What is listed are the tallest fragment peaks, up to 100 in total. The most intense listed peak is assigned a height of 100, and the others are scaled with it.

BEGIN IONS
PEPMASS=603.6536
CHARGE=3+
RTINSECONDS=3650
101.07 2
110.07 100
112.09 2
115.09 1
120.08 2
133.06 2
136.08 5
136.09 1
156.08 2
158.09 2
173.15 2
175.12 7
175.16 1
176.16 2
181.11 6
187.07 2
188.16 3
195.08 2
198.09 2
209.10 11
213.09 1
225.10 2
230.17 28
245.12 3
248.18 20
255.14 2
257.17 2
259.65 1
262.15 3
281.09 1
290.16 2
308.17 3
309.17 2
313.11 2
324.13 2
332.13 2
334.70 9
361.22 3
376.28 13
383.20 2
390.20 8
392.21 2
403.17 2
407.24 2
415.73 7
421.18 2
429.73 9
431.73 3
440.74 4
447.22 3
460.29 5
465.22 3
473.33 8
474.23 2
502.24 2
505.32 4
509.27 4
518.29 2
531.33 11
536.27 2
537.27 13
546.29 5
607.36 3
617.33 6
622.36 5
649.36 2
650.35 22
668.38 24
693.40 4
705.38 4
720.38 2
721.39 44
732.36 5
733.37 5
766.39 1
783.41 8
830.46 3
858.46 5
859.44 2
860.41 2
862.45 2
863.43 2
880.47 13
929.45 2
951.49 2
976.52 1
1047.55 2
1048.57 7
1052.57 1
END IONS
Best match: [TMT6plex]-C[Carbamidomethyl]FLAHAPN[Deamidated]HAVVSR
ID confidence: 99%
Modified residues: a TMT 6/10/11-plex tag on the N-terminus, carbamidomethylation on C1 and deamidation on N8; Chemical formula: C77[13C]4H126N23[15N]O21S; Mass error: +1.9 ppm; Bond coverage: 13 of 13; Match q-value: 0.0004; Protein's organism: Felis catus; Measured neutral mass: 1807.939 Da
Labelled peaks: 110.07 imm H | 112.09 imm R-NH3 | 120.08 imm F | 158.09 y1-NH3 | 175.12 y1 | 181.11 AH-CO internal | 209.10 AH internal | 213.09 PN[Deamidated] internal | 230.17 intact tag | 245.12 y2-NH3 | 262.15 y2 | 308.17 HAV internal | 324.13 N[Deamidated]HA internal | 334.70 y6^2 | 361.22 y3 | 383.20 y7-H2O^2 | 390.20 b1 | 392.21 y7^2 | 407.24 HAVV internal | 421.18 HAPN[Deamidated] internal | 429.73 b5^2 | 431.73 y8-H2O^2 | 440.74 y8^2 | 460.29 y4 | 509.27 a2 | 531.33 y5 | 536.27 y10-NH3^2 | 537.27 b2 | 622.36 a3 | 650.35 b3 | 668.38 y6 | 693.40 a4 | 721.39 b4 | 766.39 y7-NH3 | 783.41 y7 | 830.46 a5 | 858.46 b5 | 862.45 y8-H2O | 863.43 y8-NH3 | 880.47 y8 | 951.49 y9

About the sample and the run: Sample origin: Felis catus. Sample details: material: serum. Peptides were generated by digestion with trypsin. MS instrument: Q Exactive.